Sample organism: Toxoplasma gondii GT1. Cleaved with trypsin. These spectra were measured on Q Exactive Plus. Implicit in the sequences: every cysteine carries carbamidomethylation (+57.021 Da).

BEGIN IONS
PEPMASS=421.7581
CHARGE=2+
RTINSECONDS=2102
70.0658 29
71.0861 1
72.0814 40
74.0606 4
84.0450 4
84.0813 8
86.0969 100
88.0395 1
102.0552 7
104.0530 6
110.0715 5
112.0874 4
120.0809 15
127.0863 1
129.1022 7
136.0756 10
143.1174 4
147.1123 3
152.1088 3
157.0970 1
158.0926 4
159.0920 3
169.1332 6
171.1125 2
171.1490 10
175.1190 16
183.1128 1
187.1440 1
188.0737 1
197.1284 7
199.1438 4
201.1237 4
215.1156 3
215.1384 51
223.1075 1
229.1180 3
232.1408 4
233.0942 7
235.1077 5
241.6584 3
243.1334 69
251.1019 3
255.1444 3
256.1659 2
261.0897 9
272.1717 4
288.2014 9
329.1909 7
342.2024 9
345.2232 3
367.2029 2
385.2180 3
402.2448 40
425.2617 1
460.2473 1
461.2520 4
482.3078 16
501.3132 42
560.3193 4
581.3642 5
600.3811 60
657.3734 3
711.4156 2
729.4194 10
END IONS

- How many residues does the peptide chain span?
  Length: 8 residues.

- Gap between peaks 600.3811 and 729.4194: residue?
  Difference 129.0383, in line with glutamate (E) (residue mass 129.0426).

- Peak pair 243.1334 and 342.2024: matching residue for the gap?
  The distance between the peaks is 99.0690, which fits the residue mass of valine (V), 99.0684.

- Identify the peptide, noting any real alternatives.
  LEVVGLGR 99%

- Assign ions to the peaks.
  175.1190 [y1], 232.1408 [y2], 345.2232 [y3], 402.2448 [y4], 501.3132 [y5], 600.3811 [y6], 729.4194 [y7], 243.1334 [b2], 342.2024 [b3], 158.0926 [y1-NH3], 215.1156 [y2-NH3], 385.2180 [y4-NH3], 711.4156 [y7-H2O], 215.1384 [a2], 129.1022 [int(VG-CO)], 143.1174 [int(GL-CO)], 157.0970 [int(VG)], 171.1125 [int(GL)], 171.1490 [int(VV-CO)], 199.1438 [int(VV)], 201.1237 [int(EV-CO)], 229.1180 [int(EV)], 256.1659 [int(VVG)], 72.0814 [Imm-V], 84.0450 [Imm-E-H2O], 86.0969 [Imm-L/I], 102.0552 [Imm-E], 112.0874 [Imm-R-NH3]

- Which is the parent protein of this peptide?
  Translation initiation factor eIF2B subunit gamma (TGGT1_216260, S7W0K0), residues 109 to 116.

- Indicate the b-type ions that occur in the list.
  b2 and b3.